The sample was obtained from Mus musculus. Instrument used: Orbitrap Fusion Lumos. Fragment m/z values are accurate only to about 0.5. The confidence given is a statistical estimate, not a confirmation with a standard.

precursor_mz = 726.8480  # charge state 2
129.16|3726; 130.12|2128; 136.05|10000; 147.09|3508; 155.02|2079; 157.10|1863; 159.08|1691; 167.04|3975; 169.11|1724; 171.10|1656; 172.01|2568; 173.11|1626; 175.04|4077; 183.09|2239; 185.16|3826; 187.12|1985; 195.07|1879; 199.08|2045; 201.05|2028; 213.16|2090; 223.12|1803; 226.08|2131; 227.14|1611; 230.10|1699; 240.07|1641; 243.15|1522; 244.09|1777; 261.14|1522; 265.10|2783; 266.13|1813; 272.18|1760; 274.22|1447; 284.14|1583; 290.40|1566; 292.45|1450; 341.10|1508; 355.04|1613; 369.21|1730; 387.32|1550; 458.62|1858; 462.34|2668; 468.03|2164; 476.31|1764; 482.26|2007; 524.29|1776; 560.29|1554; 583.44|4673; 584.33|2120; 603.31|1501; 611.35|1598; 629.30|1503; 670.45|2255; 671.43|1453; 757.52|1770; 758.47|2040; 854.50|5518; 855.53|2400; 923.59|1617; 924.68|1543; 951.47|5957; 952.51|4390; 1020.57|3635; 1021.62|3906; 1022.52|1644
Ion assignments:
y1	175.04
y2	274.22
y3	387.32
y5	583.44
y6	670.45
y7	757.52
y8	854.50
y9	1021.62
b2	172.01
y1-H2O	157.10
y3-H2O	369.21
y9-H3PO4	923.59
y10-H3PO4	1020.57
b2-NH3	155.02
immonium Y	136.05
y5+i	584.33
y8+i	855.53
y9+i	1022.52
Proposed sequence: GNYPS[Phospho]PSSPVIVR (confidence 99%)
PTMs: phosphorylation on S5
Calculated monoisotopic mass: 1451.6810 Da
Precursor error: +0.3 ppm
Intensity explained: 36%
Bond coverage: 9 of 12
From protein: Unconventional myosin-IXa (Myo9a, Q8C170)
Location: 2289-2301
Neutral mass: 1451.681 Da